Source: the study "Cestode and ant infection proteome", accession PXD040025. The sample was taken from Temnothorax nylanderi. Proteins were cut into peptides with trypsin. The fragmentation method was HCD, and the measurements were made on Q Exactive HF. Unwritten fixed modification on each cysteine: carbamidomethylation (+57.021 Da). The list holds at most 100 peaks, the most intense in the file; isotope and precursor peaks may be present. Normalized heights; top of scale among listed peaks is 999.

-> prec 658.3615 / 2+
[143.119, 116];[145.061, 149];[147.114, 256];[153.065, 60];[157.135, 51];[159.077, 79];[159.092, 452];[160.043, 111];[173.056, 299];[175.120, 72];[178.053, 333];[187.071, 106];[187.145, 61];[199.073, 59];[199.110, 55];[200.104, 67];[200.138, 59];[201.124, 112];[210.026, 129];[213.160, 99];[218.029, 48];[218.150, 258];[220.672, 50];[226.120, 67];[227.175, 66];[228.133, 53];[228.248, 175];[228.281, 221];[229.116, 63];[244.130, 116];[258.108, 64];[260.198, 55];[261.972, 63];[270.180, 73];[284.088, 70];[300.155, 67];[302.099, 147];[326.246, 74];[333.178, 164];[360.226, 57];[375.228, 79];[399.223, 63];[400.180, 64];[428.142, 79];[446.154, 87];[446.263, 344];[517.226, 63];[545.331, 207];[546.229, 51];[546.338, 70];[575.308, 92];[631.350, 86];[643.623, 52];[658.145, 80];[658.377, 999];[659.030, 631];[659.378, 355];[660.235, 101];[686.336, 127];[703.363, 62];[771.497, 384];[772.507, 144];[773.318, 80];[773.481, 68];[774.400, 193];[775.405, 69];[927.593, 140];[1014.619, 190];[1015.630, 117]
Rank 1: DGESGVLIVLN[+0.9840]AK, 99%
Mods: deamidation on N11; Elemental formula: C57H98N14O21; Error: +4.1 ppm; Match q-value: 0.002; Precursor neutral mass: 1314.708 Da; Order not fixed by the main ion series: D1-G2
Fragment ions: 771.497 y7, 446.263 y4, 173.056 b2, 218.150 y2, 147.114 y1, 545.331 y5, 1014.619 y10, 333.178 y3, 145.061 a2, 302.099 b3, 772.507 y7 iso1, 927.593 y9, 1015.630 y10 iso1, 244.130 SGV internal, 201.124 y2-NH3, 446.154 b5, 428.142 b5-H2O, 326.246 VLI internal, 270.180 GVL internal, 546.338 y5 iso1, 284.088 b3-H2O, 300.155 LN[+0.9840]A internal, 226.120 SGV-H2O internal, 399.223 VLN[+0.9840]A internal, 200.138 y2-H2O